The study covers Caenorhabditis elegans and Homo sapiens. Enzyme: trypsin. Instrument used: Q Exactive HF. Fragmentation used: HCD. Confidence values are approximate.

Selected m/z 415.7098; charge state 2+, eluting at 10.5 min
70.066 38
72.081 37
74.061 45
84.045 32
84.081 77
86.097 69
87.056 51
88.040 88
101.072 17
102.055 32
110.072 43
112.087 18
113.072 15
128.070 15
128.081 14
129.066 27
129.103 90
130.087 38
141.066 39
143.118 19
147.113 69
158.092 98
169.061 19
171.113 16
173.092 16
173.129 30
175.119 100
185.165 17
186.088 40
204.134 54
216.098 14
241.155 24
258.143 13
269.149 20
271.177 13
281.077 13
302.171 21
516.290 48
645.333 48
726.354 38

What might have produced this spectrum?
NAENNLR, 90%

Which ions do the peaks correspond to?
84.045 E-H2O immonium | 86.097 L/I immonium | 87.056 a1 | 102.055 E immonium | 112.087 R-NH3 immonium | 158.092 a2 | 169.061 b2-NH3 | 175.119 y1 | 186.088 b2 | 271.177 y2-NH3 | 516.290 y4 | 645.333 y5

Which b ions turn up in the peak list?
b2.